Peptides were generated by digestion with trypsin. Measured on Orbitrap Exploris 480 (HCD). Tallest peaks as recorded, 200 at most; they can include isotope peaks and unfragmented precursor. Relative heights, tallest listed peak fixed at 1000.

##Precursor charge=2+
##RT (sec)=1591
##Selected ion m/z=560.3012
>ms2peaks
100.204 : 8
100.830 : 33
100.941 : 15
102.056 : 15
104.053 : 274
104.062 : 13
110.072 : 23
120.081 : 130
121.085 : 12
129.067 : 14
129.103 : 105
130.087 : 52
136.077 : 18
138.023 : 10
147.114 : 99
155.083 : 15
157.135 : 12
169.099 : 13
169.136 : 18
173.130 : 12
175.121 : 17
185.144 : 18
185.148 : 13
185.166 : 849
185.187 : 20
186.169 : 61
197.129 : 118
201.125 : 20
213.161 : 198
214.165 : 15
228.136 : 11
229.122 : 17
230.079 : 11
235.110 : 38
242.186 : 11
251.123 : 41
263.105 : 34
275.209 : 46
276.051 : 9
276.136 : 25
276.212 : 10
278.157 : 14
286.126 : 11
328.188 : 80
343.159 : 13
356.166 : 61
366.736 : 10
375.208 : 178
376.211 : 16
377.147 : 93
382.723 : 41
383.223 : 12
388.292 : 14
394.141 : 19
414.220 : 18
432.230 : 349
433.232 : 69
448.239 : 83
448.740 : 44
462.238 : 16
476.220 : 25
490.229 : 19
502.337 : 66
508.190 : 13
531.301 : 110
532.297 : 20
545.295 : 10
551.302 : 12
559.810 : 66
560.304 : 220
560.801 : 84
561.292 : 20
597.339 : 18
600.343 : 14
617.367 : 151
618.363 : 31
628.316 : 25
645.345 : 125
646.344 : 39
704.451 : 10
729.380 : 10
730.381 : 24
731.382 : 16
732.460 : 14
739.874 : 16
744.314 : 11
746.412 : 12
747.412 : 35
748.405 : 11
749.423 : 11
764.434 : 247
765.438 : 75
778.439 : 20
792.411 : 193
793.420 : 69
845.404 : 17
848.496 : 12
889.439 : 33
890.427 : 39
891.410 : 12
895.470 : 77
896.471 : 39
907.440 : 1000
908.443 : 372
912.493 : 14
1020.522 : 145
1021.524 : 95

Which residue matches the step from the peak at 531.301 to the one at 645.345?
Gap of 114.044 observed, consistent with residue mass 114.043 for asparagine (N).

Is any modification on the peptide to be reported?
None to report.

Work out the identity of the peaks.
147.114: y1+ +K, 278.157: y2+ +M, 375.208: y3+ +P, 432.230: y4+ +G, 531.301: y5+ +V, 645.345: y6+ +N, 792.411: y7+ +F, 907.440: y8+ +D, 1020.522: y9+ +I, 213.161: b2+ +VI, 328.188: b3+ +D, 129.103: y1-H2O+, 130.087: y1-NH3+, 414.220: y4-H2O+, 628.316: y6-NH3+, 185.166: a2+, 560.304: p++, 155.083: int. GP, 235.110: int. DF-CO, 263.105: int. DF, 286.126: int. GPM, 377.147: int. DFN, 476.220: int. DFNV, 490.229: int. IDFN, 104.053: immonium M, 120.081: immonium F, 121.085: immonium F M+1, 186.169: a2+ M+1, 214.165: b2+ M+1, 376.211: y3+ M+1, 433.232: y4+ M+1, 560.801: p++ M+1, 646.344: y6+ M+1, 793.420: y7+ M+1, 908.443: y8+ M+1, 1021.524: y9+ M+1

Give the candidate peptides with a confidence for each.
VIDFNVGPMK
Conf.: 99%
Lower-ranked matches: n/a